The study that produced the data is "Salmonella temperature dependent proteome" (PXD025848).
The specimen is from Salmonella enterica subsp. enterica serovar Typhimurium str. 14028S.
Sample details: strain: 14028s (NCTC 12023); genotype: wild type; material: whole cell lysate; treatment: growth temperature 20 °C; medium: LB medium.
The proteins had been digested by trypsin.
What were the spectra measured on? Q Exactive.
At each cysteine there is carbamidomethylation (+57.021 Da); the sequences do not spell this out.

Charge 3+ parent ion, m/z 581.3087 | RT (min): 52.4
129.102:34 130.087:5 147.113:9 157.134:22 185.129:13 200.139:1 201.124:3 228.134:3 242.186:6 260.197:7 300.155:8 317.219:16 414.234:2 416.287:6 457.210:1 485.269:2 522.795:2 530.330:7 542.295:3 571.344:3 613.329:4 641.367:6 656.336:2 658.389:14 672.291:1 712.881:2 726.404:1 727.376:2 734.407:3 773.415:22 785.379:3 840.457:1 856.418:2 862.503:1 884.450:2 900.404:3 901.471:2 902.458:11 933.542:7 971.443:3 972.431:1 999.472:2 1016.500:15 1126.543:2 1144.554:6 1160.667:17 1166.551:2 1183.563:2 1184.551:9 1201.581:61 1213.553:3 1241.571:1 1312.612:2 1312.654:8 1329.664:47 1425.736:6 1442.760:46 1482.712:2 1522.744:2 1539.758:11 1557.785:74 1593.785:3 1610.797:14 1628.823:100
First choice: IADLKGQNEDQNVGIK
P(correct): 0.99
Lower-ranked matches: n/a
Elemental formula: C73H124N22O27 | Calculated monoisotopic mass: 1740.9006 Da | Intensity explained: 84% | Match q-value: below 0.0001 | Observed mass: 1740.904 Da
Annotated peaks:
147.113 → y1
260.197 → y2
317.219 → y3
416.287 → y4
530.330 → y5
658.389 → y6
773.415 → y7
902.458 → y8
1016.500 → y9
1144.554 → y10
1201.581 → y11
1329.664 → y12
1442.760 → y13
1557.785 → y14
1628.823 → y15
185.129 → b2
300.155 → b3
840.457 → b8
1482.712 → b14
129.102 → y1-H2O
130.087 → y1-NH3
242.186 → y2-H2O
641.367 → y6-NH3
884.450 → y8-H2O
999.472 → y9-NH3
1126.543 → y10-H2O
1183.563 → y11-H2O
1184.551 → y11-NH3
1312.654 → y12-NH3
656.336 → y12-H2O^2+
1425.736 → y13-NH3
712.881 → y13-H2O^2+
157.134 → a2
414.234 → int DLKG